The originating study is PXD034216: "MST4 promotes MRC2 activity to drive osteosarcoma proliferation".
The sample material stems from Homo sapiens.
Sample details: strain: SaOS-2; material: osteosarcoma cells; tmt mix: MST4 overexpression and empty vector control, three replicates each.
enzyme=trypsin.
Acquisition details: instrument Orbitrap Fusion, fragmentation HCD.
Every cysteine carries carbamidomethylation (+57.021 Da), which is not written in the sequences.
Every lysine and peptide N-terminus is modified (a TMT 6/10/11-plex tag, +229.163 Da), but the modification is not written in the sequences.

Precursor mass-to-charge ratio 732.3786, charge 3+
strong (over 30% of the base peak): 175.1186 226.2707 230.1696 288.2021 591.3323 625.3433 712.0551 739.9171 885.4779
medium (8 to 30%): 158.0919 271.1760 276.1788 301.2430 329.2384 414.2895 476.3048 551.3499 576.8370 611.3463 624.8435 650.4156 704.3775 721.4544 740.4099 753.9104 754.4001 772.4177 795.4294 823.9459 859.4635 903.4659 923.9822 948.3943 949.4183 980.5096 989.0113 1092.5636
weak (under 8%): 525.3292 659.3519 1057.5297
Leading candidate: ALHVAPTTNLGGPECCLR (prob. 90%)
Mods: only the fixed ones | Chemical formula: C90[13C]4H156N27[15N]O28S2 | Precursor mass error: -2.3 ppm | Share of listed intensity explained: 26% | Backbone bonds with an ion: 7 of 17 | Source protein: Autophagy-related protein 2 homolog A (ATG2A, Q2TAZ0) | Location: 1562-1579 | Order not fixed by the main ion series: A1-L2, P6-L10, G11-C16
Ion assignments:
  230.1696 tag ion
  288.2021 y2
  175.1186 y1
  551.3499 b3
  276.1788 b3(2+)
  650.4156 b4
  948.3943 y8
  414.2895 b2
  271.1760 y2-17
  721.4544 b5
  158.0919 y1-17